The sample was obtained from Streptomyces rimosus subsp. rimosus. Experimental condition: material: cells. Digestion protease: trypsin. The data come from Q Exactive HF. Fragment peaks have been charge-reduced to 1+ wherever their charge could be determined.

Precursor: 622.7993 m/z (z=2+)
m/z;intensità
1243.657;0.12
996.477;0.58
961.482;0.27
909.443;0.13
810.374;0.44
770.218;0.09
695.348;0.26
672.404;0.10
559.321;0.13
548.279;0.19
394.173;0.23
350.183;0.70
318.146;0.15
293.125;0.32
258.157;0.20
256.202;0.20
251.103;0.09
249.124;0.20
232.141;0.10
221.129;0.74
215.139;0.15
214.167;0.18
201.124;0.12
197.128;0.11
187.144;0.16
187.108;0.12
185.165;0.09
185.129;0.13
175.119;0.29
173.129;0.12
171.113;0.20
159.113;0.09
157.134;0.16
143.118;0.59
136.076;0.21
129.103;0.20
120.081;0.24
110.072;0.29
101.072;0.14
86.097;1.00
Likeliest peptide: TFSVDFSGAGTR 0.99
Mods: none
Chemical formula: C54H81N15O19
Calculated mass: 1243.5833 Da
Precursor error: +0.6 ppm
Bonds covered: 6 of 11
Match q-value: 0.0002
Protein: asparagine synthase (glutamine-hydrolyzing) (asnO2, A0ABY3YU25)
Location: 286-297
Order taken from the database: T1-F2, S7-T11
Fragment matches: 120.081 = imm(F) | 175.119 = y1 | 221.129 = a2 | 249.124 = b2 | 258.157 = y2-H2O | 318.146 = b3-H2O | 548.279 = y6 | 695.348 = y7 | 810.374 = y8 | 909.443 = y9 | 996.477 = y10